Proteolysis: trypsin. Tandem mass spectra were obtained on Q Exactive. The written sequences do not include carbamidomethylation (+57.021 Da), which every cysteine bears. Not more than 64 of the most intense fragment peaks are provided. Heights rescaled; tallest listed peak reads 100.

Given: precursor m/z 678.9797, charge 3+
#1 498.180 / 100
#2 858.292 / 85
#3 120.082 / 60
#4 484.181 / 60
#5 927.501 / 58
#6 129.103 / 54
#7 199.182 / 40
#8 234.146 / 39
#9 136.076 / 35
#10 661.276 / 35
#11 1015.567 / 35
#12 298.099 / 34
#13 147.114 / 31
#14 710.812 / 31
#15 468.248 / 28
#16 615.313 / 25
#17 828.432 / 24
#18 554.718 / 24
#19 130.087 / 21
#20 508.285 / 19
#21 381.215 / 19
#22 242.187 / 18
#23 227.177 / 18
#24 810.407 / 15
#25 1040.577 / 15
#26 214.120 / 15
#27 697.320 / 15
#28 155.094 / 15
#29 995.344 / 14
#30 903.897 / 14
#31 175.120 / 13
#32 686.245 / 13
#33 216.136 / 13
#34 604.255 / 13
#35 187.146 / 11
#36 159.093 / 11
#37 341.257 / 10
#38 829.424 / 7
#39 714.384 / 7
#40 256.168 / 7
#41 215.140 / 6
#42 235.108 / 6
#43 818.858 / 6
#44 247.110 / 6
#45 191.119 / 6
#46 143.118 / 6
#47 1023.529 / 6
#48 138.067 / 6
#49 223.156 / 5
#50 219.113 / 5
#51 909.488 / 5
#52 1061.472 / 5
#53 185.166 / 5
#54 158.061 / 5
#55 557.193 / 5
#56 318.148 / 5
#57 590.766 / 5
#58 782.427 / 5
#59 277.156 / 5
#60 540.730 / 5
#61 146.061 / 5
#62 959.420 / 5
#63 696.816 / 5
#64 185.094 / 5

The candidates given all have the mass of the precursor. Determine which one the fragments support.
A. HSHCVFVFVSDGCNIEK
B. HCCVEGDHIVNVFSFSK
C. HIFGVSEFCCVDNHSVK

Candidate B, HCCVEGDHIVNVFSFSK. Number of matched b and y ions: 1 for A, 19 for B and 1 for C.

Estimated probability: 99%
Interpreted peaks:
498.180  b8^2
858.292  b7
120.082  immonium F
927.501  y8
129.103  y1-H2O
234.146  y2
661.276  b11^2
298.099  b2
147.114  y1
710.812  b12^2
468.248  y4
615.313  y5
828.432  y7
554.718  b9^2
130.087  y1-NH3
381.215  y3
810.407  y7-H2O
1040.577  y9
214.120  internal VN
995.344  b8
686.245  b5
216.136  y2-H2O
604.255  b10^2
714.384  y6
235.108  internal FS
818.858  b14-H2O^2
909.488  y8-H2O
557.193  b4